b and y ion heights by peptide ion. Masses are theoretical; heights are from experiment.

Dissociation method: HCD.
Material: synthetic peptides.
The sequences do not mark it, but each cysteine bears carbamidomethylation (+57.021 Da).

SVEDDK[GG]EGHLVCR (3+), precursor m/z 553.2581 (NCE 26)
736.333	999 y11²⁺;
671.812	230 y10²⁺;
187.108	160 b2;
614.299	70 y9²⁺;
556.785	50 y8²⁺;
371.195	30 y6²⁺;
434.218	30 y3;
741.382	30 y6;
316.150	20 b3;
335.150	20 y2;
435.716	20 y7²⁺;
785.868	20 y12²⁺;
870.425	20 y7;
175.119	10 y1

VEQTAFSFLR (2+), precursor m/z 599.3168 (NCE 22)
229.118	999 b2;
485.261	969 y8²⁺;
669.372	789 y5;
841.457	569 y7;
522.303	549 y4;
969.515	539 y8;
357.177	500 b3;
740.409	410 y6;
529.262	270 b5;
458.225	220 b4;
435.271	180 y3;
549.783	170 y9²⁺;
175.119	140 y1;
288.203	110 y2;
676.330	60 b6;
1098.558	40 y9;
335.190	20 y5²⁺;
370.708	20 y6²⁺;
421.232	20 y7²⁺;
763.362	20 b7;
1023.515	10 b9

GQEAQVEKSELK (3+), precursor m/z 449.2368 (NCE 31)
832.477	999 y7;
580.812	988 y10²⁺;
260.197	966 y2;
733.409	921 y6;
186.087	888 b2;
516.290	755 y9²⁺;
147.113	621 y1;
604.366	544 y5;
476.271	511 y4;
480.772	333 y8²⁺;
416.742	322 y7²⁺;
960.536	166 y8;
315.130	89 b3;
389.239	78 y3;
302.687	67 y5²⁺;
367.208	55 y6²⁺

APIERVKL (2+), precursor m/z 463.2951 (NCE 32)
427.777	999 y7²⁺;
757.493	759 y6;
644.409	549 y5;
854.546	200 y7;
169.097	170 b2;
515.366	80 y4;
132.102	70 y1;
260.197	60 y2;
397.748	50 b7²⁺;
794.488	40 b7;
379.250	30 y6²⁺;
666.393	30 b6;
282.181	10 b3

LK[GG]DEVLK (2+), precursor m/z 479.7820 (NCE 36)
603.335	999 y5;
147.113	919 y1;
260.197	619 y2;
845.473	410 y6;
699.367	280 b5;
488.308	240 y4;
359.265	210 y3;
600.299	180 b4;
471.256	120 b3;
356.229	100 b2;
812.451	20 b6;
300.653	10 b4²⁺

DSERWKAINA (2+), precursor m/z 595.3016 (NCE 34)
873.421	999 b7;
204.098	899 y2;
437.214	899 b7²⁺;
802.384	809 b6;
986.505	739 b8;
493.756	579 b8²⁺;
488.210	350 b4;
674.289	310 b5;
537.788	270 y9²⁺;
550.778	230 b9²⁺;
203.066	120 b2;
317.182	120 y3;
401.696	120 b6²⁺;
516.314	40 y5;
702.393	40 y6

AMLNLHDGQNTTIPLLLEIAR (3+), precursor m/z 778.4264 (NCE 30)
924.588	999 y8;
462.797	190 y8²⁺;
714.451	170 y6;
601.367	100 y5;
1037.672	80 y9;
203.085	70 b2;
980.462	60 b9;
1138.719	60 y10;
488.283	50 y4;
827.535	50 y7;
175.119	40 y1;
1094.505	40 b10;
1409.684	40 b13;
547.756	30 b10²⁺;
598.280	30 b11²⁺;
1296.600	30 b12;
359.240	20 y3;
680.355	20 b6;
795.382	20 b7;
1195.552	10 b11

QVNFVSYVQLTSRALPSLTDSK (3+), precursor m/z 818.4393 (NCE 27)
933.502	999 y17²⁺;
1113.592	659 y20²⁺;
983.036	500 y18²⁺;
747.388	295 y7;
1056.570	250 y19²⁺;
889.986	204 y16²⁺;
808.454	182 y15²⁺;
228.134	159 b2;
234.145	159 y2;
758.920	114 y14²⁺;
147.113	68 y1;
342.177	68 b3;
638.349	68 y12²⁺;
489.246	45 b4;
694.891	45 y13²⁺;
1002.549	45 b18²⁺;
1163.126	45 y21²⁺

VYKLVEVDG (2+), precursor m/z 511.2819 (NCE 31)
191.066	999 y2;
732.429	679 b6;
759.425	360 y7;
504.318	250 b4;
603.386	230 b5;
922.488	210 y8;
831.497	180 b7;
263.139	160 b2;
290.135	120 y3;
366.718	90 b6²⁺;
391.234	70 b3;
473.766	70 b8²⁺;
419.177	60 y4;
416.252	30 b7²⁺

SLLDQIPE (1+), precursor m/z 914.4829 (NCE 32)
245.113	999 y2;
557.293	979 b5;
201.123	739 b2;
429.234	709 b4;
314.207	589 b3;
670.377	549 b6;
358.197	140 y3

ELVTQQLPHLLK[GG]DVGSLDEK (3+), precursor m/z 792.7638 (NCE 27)
1018.045	999 y17²⁺;
782.920	619 y13²⁺;
1067.579	440 y18²⁺;
243.134	380 b2;
903.491	360 y15²⁺;
839.462	270 y14²⁺;
967.521	210 y16²⁺;
648.320	120 y6;
342.202	110 b3;
276.155	90 y2;
734.394	90 y12²⁺;
862.415	90 y8;
1104.553	80 y9;
747.388	70 y7;
1564.833	60 y13;
443.250	40 b4;
571.309	40 b5;
699.367	40 b6;
391.182	30 y3;
504.266	30 y4;
552.780	30 y9²⁺;
609.322	30 y10²⁺;
665.864	30 y11²⁺;
812.451	30 b7;
1217.637	30 y10;
147.113	20 y1

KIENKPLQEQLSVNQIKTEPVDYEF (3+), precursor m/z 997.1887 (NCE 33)
613.367	999 b5;
166.086	843 y1;
371.229	399 b3;
875.478	377 b15²⁺;
604.835	355 b10²⁺;
769.340	355 y6;
811.449	333 b14²⁺;
1111.113	333 b19²⁺;
242.186	311 b2;
485.272	311 b4;
1266.687	311 b22²⁺;
295.129	288 y2;
661.377	266 b11²⁺;
1080.605	266 b9;
951.562	244 b8;
704.893	222 b12²⁺;
932.020	222 b16²⁺;
823.504	200 b7;
1127.526	155 y9;
1208.663	155 b10;
540.806	133 b9²⁺;
754.428	133 b13²⁺;
1321.747	111 b11;
458.192	89 y3;
1209.174	67 b21²⁺;
1240.610	44 y10;
1408.779	44 b12;
1482.711	44 y12;
1507.848	44 b13

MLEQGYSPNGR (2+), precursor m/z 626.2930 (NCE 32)
750.353	999 y7;
1007.454	619 y9;
530.268	599 y5;
878.411	599 y8;
443.236	509 y4;
245.132	500 b2;
693.331	210 y6;
374.174	180 b3;
1120.538	80 y10;
175.119	70 y1;
232.140	50 y2;
346.183	40 y3;
439.709	30 y8²⁺;
559.254	20 b5